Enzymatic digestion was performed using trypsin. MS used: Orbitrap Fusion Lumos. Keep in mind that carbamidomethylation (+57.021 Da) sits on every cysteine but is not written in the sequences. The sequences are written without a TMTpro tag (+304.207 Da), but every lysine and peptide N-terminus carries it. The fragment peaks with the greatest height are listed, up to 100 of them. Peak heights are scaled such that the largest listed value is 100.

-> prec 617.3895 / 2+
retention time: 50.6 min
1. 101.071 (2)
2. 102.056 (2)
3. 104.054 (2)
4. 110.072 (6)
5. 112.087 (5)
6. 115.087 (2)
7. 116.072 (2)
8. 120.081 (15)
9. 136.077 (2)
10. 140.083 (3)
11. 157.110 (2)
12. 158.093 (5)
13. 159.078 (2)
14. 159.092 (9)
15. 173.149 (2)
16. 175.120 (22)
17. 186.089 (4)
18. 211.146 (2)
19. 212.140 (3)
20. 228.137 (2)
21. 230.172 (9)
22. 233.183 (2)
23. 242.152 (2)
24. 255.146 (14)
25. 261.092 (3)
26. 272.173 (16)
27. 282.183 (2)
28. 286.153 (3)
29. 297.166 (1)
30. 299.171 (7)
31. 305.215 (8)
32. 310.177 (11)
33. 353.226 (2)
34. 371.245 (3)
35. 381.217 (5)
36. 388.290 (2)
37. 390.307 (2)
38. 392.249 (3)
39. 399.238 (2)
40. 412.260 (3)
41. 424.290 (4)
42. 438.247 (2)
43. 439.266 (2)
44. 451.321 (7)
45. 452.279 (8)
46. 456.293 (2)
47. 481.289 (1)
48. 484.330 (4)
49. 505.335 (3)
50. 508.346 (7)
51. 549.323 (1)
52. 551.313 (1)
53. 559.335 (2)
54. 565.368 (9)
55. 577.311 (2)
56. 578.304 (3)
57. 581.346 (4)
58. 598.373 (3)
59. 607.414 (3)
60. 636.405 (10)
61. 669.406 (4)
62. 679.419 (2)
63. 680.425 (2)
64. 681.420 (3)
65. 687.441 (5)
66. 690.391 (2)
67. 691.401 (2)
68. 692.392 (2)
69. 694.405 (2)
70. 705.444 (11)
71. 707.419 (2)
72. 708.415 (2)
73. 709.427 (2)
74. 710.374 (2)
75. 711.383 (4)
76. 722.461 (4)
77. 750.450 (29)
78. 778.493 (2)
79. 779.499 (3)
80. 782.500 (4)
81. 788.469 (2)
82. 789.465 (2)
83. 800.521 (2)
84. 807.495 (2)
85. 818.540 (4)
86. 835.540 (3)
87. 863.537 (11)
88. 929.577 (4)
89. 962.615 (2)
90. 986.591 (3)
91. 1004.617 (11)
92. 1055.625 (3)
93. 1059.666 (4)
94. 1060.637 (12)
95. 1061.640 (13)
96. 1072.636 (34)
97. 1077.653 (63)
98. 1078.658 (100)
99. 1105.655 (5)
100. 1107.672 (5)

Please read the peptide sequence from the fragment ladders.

The 2+ precursor at m/z 617.3895 corresponds to a neutral mass of 1232.764 Da.

The y series goes from the C-terminus, and its starting value is water plus a proton (19.018):
y1 175.120: +156.102 = R
y2 272.173: +97.053 = P
y3 371.245: +99.072 = V
y4 484.330: +113.085 = L/I
y5 598.373: +114.043 = N
y6 669.406: +71.033 = A
y7 782.500: +113.094 = L/I
From: last y ion; to: whole peptide (MH+); difference: 451.27 = F with the terminal +304.21

b-ion series, N-terminus onward, starting at 1.007 (a proton):
b1 452.279: +451.272 = F with the terminal +304.21
b2 565.368: +113.089 = L/I
b3 636.405: +71.037 = A
b4 750.450: +114.045 = N
b5 863.537: +113.087 = L/I
b6 962.615: +99.078 = V
b7 1059.666: +97.051 = P
(MH+ - H2O) less the final b ion: 156.10 = R

The peptide in the match is FLANLVPR, at 1232.757 Da by calculation. Telling L from I takes more than these masses.

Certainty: 99%
Peak labels:
175.12  y1+
272.17  y2+
371.25  y3+
484.33  y4+
598.37  y5+
669.41  y6+
782.50  y7+
452.28  b1+
565.37  b2+
636.41  b3+
750.45  b4+
863.54  b5+
962.62  b6+
1059.67  b7+
157.11  y1-H2O+
158.09  y1-NH3+
255.15  y2-NH3+
581.35  y5-NH3+
424.29  a1+
722.46  a4+
835.54  a5+
299.17  int(LAN)
412.26  int(LANL)
112.09  imm(R-NH3)
120.08  imm(F)
305.22  tag ion